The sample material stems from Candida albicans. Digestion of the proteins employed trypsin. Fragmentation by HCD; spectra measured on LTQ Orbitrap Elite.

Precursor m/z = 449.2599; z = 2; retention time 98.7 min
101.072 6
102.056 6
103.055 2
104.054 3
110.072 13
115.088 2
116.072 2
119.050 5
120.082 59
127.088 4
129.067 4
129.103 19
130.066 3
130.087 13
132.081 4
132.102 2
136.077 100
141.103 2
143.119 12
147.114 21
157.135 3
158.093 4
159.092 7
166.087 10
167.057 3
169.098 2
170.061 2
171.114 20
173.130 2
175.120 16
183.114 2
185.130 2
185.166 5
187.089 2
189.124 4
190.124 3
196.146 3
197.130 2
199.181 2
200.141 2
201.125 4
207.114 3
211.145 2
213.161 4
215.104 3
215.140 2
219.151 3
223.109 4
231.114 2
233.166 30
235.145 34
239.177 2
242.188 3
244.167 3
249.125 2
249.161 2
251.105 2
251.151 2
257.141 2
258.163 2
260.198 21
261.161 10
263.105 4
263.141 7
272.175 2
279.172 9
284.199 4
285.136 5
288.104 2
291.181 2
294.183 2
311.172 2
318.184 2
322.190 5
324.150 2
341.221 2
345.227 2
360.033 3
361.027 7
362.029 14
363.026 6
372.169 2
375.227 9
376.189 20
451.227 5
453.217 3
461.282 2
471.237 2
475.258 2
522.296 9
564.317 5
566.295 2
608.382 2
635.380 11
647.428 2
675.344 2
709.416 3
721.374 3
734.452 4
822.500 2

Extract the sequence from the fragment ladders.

With m/z 449.2599 and charge 2+, the precursor has a neutral mass of 896.505 Da.

y fragments, read from the C-terminus, starting with one water and one proton (19.018):
y1 147.114: +128.096 = K
y2 260.198: +113.084 = L/I
y3 375.227: +115.029 = D
y4 522.296: +147.069 = F
y5 635.380: +113.084 = L/I
y6 734.452: +99.072 = V
From the final y ion to the whole peptide (MH+): 163.06 = Y

The spectrum matches YVIFDLK, whose calculated mass is 896.501 Da. Caveat: nothing in these steps tells L from I.

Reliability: almost certain, 99%
Peaks accounted for:
m/z 120.082: immonium F
m/z 129.103: y1-H2O
m/z 130.087: y1-NH3
m/z 136.077: immonium Y
m/z 147.114: y1
m/z 185.166: VI-CO internal
m/z 213.161: VI internal
m/z 233.166: IF-CO internal
m/z 235.145: a2
m/z 242.188: y2-H2O
m/z 260.198: y2
m/z 261.161: IF internal
m/z 263.105: FD internal
m/z 263.141: b2
m/z 375.227: y3
m/z 376.189: IFD internal
m/z 475.258: VIFD internal
m/z 522.296: y4
m/z 635.380: y5
m/z 734.452: y6